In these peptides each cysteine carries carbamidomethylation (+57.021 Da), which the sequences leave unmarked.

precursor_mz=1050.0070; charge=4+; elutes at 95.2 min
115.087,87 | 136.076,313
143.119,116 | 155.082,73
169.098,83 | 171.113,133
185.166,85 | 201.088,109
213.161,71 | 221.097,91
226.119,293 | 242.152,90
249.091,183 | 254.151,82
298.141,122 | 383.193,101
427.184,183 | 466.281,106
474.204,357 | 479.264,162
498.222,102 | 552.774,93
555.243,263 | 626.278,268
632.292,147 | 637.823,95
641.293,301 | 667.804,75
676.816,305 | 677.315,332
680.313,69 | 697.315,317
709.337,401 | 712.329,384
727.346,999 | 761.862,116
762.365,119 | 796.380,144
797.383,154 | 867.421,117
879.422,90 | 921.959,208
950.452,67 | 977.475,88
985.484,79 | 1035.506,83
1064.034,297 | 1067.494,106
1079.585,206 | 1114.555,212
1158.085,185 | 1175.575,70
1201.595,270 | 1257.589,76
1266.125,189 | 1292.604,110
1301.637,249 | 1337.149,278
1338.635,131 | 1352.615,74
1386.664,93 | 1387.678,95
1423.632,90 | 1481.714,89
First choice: M(ox)TPQPGVPAEEAGAAVAAESSTGTWTTVWTDGLTNLDRYK with an M+2 precursor
P(correct): 90%
Monoisotopic mass: 4193.9852 Da
Backbone bonds with an ion: 16 of 39
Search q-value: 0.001
Protein's organism: Marchantia polymorpha
Explained peaks: y3 466.28, y9 1079.59, y12 1481.71, y17(2+) 1035.51, y18(2+) 1064.03, y19(2+) 1114.56, y20(2+) 1158.09, y21(2+) 1201.60, y22(2+) 1266.13, y23(2+) 1301.64, y24(2+) 1337.15, y25(2+) 1386.66, b2 249.09, b4 474.20, b7 727.35, b14 1352.62, b15 1423.63, y22-17(2+) 1257.59, y23-18(2+) 1292.60, b7-18 709.34, a2 221.10, internal-AV-28 143.12, internal-PG 155.08, internal-PA 169.10, internal-AV 171.11, internal-AE 201.09, internal-PQ 226.12, internal-AAV 242.15, internal-PGV 254.15, internal-PAE 298.14, internal-PAEE 427.18, internal-PQPGV 479.26, internal-PAEEA 498.22, internal-PAEEAG 555.24, imm. Y 136.08

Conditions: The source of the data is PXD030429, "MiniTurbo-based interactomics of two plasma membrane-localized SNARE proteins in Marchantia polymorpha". In terms of species, the sample is from Marchantia polymorpha. Digestion: trypsin. Mass spectrometer: Q Exactive. Fragmentation method: HCD.